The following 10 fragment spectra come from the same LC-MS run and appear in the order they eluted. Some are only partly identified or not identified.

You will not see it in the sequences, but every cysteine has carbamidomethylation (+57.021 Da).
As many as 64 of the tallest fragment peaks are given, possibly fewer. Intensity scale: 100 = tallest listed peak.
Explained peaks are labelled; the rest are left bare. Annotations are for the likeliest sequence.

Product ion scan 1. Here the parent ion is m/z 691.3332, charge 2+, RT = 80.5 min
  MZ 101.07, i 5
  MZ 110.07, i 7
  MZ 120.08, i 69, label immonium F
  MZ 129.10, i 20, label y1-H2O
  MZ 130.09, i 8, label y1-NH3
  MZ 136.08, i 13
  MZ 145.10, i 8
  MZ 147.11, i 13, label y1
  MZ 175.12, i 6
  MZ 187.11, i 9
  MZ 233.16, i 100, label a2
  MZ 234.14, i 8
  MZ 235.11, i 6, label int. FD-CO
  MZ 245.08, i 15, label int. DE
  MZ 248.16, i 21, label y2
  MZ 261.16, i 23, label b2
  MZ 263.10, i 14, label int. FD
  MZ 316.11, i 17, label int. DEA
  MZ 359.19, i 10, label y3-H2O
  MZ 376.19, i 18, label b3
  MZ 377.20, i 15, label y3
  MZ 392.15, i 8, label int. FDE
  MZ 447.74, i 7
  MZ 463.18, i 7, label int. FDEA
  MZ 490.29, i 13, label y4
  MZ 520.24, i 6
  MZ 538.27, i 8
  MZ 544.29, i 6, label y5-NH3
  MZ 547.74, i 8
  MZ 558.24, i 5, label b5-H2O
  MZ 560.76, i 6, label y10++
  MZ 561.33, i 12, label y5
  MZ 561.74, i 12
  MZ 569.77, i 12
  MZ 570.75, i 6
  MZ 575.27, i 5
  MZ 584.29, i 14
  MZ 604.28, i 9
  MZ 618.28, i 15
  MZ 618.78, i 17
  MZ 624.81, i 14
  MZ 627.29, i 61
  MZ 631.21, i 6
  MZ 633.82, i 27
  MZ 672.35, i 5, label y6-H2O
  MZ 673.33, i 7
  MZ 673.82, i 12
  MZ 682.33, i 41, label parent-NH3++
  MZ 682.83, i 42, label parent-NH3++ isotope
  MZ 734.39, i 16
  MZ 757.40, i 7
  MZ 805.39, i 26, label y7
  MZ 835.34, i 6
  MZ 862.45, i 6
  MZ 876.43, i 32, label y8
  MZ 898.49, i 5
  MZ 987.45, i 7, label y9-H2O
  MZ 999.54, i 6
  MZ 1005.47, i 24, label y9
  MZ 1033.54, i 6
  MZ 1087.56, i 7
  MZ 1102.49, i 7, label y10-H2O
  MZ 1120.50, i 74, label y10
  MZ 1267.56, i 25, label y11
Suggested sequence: IFDEADEALETK isolated at M+1
Confidence: 0.99
Elemental formula: C60H93N13O24; Calculated monoisotopic mass: 1379.6456 Da; Cleavages seen: 10 of 11; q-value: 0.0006; Measured neutral mass: 1380.652 Da (M+1 peak)

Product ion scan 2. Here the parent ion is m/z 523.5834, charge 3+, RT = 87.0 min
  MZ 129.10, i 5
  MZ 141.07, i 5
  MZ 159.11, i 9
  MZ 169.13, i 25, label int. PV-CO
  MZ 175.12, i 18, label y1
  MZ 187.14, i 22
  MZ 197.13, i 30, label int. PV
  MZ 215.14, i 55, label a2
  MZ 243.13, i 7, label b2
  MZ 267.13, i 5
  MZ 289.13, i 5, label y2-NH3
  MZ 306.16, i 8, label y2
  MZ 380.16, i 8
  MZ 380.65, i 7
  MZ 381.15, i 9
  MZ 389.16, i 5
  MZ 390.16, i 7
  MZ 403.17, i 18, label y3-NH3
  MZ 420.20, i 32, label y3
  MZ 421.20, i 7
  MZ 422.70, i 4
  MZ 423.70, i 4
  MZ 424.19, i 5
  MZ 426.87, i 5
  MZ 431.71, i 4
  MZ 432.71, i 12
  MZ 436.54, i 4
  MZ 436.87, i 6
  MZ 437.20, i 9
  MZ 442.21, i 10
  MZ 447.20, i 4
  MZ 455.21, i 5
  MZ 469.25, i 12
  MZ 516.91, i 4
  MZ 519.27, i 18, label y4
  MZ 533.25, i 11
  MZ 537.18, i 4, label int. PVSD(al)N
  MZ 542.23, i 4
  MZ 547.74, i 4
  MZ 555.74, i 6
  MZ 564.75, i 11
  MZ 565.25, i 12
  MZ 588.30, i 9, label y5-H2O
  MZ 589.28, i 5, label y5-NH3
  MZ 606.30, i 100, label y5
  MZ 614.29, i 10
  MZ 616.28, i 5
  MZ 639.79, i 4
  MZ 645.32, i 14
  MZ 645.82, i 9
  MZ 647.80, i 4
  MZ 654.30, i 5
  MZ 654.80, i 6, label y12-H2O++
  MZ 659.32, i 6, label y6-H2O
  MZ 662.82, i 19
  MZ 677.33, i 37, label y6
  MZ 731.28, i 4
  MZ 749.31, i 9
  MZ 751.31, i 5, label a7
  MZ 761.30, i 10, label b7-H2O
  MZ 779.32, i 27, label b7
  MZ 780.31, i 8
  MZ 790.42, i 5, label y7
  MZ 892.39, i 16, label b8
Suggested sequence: ELPVSDNIASVNMR with an aluminium ion in place of three protons (+23.958 Da) (unlocalised)
Confidence: 0.90
Measured neutral mass: 1567.728 Da

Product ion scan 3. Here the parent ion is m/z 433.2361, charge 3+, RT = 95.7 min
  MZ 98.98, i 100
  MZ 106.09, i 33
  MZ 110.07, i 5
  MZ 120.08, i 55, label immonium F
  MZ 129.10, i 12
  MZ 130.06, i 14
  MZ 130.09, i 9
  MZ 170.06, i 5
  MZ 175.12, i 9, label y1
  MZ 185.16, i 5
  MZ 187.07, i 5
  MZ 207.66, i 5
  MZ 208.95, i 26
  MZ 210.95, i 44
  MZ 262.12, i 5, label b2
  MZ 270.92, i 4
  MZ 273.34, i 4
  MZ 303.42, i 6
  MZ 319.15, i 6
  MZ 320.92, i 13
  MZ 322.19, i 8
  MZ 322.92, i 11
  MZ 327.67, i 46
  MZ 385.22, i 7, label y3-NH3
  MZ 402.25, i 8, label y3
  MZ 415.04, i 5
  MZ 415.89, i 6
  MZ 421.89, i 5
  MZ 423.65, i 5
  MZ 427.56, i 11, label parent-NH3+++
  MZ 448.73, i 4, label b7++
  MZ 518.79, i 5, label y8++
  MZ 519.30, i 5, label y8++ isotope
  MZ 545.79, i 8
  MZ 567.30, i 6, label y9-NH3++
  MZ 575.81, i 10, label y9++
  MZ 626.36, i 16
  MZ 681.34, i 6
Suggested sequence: FNLIKELNLR with a calcium ion in place of two protons (+37.947 Da) (unlocalised)
Confidence: 0.40
Measured neutral mass: 1296.686 Da

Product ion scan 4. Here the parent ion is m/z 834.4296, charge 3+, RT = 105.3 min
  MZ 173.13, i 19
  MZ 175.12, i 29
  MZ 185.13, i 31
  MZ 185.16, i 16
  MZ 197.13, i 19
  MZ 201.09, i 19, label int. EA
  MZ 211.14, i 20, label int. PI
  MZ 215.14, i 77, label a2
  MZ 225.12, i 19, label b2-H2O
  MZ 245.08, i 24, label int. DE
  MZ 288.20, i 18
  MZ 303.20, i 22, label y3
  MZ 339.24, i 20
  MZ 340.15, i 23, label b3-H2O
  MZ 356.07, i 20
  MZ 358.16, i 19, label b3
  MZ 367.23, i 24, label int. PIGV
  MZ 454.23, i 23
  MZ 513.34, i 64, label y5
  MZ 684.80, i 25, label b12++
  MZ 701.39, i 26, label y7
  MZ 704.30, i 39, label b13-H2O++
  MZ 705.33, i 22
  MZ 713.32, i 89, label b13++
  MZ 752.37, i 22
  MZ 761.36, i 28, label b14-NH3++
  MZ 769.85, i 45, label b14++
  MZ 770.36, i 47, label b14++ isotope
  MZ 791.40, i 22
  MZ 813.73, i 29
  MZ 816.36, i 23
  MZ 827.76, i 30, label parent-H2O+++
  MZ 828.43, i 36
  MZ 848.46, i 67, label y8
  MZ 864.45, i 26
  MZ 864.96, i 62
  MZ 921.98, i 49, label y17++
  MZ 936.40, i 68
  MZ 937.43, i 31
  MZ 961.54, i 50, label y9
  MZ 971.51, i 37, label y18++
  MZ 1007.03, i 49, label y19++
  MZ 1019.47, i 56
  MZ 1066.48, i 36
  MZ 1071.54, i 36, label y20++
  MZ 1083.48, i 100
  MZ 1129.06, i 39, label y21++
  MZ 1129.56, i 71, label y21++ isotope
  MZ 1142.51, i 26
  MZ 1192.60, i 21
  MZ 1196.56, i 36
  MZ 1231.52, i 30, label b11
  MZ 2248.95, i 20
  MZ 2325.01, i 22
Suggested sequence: ELDEAVDSRSEHGLLFGMPIGVK isolated at M+2
Confidence: 0.99
Elemental formula: C109H175N29O36S; Calculated monoisotopic mass: 2498.2475 Da; Cleavages seen: 13 of 22; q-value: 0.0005; Measured neutral mass: 2500.267 Da (M+2 peak)

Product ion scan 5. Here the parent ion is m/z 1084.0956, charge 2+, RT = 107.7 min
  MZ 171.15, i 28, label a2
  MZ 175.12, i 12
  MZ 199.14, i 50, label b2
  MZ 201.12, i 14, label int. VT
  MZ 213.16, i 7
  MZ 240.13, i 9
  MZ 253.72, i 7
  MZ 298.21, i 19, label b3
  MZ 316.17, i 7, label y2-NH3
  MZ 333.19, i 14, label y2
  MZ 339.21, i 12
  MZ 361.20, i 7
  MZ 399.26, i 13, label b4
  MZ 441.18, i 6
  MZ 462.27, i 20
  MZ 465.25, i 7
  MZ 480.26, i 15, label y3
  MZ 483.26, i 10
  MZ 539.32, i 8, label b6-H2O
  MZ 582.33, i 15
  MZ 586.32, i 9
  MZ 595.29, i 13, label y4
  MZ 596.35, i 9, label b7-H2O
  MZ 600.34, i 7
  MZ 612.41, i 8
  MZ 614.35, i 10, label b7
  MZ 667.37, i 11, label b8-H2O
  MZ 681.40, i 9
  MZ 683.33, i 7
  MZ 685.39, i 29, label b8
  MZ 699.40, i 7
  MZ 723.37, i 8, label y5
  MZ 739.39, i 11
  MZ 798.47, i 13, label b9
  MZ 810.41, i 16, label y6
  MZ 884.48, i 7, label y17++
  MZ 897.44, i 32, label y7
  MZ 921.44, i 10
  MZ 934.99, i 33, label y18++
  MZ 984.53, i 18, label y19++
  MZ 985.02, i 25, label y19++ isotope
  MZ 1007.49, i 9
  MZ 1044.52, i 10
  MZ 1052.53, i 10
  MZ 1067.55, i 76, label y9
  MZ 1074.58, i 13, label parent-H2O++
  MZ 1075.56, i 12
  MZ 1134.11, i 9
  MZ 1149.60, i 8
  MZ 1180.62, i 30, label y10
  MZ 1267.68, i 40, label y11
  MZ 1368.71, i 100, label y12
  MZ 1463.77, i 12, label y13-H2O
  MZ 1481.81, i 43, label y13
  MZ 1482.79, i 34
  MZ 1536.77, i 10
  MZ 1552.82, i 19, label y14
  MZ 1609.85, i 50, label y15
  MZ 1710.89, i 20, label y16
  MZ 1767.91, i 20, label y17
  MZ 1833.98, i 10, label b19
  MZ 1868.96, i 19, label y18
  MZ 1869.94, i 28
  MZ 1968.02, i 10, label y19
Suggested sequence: VVVTGTGAITSIGLSSKDFWK isolated at M+1
Confidence: 0.99
Elemental formula: C99H160N24O30; Calculated monoisotopic mass: 2165.1732 Da; Cleavages seen: 17 of 20; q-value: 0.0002; Measured neutral mass: 2166.177 Da (M+1 peak)

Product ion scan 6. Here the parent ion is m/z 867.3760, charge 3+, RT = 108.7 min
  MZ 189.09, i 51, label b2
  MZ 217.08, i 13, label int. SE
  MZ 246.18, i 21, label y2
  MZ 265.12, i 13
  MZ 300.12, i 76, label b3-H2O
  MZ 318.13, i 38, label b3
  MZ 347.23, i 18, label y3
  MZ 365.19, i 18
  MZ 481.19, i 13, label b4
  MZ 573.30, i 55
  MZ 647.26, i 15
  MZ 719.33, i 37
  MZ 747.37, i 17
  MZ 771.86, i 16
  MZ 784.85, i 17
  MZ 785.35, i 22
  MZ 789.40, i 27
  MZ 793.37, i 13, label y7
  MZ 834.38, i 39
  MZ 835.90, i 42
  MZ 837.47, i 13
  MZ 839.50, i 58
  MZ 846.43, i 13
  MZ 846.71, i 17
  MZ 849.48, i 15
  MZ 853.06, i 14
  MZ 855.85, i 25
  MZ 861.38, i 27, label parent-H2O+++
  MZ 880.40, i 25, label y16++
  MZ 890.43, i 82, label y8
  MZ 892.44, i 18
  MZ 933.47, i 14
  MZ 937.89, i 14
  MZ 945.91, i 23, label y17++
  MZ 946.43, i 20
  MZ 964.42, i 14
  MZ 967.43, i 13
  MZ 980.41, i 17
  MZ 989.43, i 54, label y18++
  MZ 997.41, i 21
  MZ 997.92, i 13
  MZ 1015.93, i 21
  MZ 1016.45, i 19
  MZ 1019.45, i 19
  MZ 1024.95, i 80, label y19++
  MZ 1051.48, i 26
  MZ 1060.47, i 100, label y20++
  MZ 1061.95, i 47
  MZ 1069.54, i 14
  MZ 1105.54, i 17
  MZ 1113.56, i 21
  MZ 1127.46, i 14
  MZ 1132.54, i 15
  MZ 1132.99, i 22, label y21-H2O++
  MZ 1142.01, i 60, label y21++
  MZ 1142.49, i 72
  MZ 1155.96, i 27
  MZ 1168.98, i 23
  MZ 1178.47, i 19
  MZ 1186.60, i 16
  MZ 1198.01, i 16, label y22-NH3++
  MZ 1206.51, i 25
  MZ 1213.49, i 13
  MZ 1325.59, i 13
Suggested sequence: TSEYAASMGGSQIFLEPGEEMTVK + a calcium ion in place of two protons (+37.947 Da) (site open)
Confidence: 0.40
Measured neutral mass: 2599.106 Da

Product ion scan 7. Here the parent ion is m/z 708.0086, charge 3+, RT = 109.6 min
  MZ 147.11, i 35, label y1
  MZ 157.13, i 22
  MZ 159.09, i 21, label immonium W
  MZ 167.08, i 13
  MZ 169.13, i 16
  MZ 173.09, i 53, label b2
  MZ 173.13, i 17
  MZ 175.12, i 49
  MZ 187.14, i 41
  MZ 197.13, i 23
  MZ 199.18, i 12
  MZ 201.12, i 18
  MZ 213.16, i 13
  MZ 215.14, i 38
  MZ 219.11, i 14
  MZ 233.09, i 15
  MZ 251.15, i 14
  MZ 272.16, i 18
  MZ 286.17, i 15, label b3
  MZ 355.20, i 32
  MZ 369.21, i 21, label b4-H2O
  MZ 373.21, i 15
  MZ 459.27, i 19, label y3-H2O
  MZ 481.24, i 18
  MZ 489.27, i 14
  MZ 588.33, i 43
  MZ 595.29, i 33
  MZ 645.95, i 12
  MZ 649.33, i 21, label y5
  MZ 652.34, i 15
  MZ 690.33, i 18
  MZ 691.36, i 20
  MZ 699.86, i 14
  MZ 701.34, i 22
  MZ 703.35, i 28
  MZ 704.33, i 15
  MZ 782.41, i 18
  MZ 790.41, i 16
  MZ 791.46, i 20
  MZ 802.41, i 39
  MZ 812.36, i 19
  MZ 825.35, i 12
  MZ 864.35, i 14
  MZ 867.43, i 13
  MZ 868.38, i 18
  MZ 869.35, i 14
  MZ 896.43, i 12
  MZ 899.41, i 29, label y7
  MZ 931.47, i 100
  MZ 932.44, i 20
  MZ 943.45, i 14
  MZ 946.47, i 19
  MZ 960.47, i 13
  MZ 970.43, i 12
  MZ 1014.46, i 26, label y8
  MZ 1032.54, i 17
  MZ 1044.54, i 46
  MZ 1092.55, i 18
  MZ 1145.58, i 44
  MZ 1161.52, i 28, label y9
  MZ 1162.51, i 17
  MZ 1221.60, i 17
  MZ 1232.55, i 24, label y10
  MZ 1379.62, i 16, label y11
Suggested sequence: TALTIGADFAFDSYGDW(ox)KK
Confidence: 0.70
Measured neutral mass: 2121.004 Da

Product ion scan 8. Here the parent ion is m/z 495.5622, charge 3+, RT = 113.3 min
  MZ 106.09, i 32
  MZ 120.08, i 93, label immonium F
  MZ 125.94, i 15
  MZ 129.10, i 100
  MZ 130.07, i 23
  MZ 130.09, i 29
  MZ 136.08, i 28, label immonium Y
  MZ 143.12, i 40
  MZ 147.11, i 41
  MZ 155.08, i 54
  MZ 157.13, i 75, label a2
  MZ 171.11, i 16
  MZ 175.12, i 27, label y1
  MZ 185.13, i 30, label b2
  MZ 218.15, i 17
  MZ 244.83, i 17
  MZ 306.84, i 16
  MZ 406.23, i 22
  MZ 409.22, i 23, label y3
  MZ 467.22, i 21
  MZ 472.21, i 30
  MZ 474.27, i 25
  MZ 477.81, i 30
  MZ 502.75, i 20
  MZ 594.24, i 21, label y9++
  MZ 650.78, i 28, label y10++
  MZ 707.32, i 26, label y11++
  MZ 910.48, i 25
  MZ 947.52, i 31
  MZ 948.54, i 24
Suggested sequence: ALIFDSLYDAYR with a calcium ion in place of two protons (+37.947 Da); the site is not settled
Confidence: 0.40
Measured neutral mass: 1483.665 Da

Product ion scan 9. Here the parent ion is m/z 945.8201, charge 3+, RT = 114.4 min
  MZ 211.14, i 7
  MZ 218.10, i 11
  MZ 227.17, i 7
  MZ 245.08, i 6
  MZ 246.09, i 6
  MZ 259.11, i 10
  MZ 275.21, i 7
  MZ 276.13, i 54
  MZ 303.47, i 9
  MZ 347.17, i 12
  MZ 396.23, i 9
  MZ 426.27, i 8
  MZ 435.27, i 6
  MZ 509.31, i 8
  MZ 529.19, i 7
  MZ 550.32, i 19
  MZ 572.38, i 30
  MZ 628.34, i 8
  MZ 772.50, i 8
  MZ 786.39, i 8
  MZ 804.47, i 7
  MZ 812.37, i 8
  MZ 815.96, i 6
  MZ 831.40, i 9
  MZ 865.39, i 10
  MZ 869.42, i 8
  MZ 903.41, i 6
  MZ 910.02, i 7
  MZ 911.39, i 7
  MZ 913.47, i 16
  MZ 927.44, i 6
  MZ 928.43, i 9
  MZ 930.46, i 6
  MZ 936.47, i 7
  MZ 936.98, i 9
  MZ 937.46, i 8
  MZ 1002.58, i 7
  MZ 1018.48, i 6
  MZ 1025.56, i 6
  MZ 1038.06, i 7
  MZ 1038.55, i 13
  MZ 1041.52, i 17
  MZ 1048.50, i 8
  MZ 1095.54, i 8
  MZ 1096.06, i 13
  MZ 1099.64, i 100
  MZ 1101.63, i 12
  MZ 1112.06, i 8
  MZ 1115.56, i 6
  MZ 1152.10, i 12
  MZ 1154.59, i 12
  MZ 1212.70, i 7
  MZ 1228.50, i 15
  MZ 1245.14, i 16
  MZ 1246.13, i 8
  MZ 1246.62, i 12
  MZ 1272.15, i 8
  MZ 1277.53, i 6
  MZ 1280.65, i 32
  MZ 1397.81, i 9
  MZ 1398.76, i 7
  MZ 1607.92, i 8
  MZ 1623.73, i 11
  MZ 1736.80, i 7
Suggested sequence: none found
Measured neutral mass: 2834.438 Da

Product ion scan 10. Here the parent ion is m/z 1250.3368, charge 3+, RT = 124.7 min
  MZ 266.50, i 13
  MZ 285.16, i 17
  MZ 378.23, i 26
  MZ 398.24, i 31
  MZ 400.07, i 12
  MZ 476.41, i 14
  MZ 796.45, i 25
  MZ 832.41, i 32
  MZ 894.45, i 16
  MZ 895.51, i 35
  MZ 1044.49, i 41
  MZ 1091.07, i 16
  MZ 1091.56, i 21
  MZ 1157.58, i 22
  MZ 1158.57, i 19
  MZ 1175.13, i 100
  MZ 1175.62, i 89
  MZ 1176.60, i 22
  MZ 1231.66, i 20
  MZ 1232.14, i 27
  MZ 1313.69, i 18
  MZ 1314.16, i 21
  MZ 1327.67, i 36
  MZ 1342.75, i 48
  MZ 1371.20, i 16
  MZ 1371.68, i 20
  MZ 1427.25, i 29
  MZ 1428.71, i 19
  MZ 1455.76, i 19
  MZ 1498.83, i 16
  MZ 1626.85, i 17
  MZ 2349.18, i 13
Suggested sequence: no reliable match
Measured neutral mass: 3747.989 Da

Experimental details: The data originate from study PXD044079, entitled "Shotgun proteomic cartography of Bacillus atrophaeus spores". Sample: Bacillus atrophaeus ATCC 9372. Sample conditions: strain: ATCC 9372; material: spores; extract: SDS-PAGE single band, trypsin digest. Cleaved with trypsin. Instrument used: Q Exactive HF.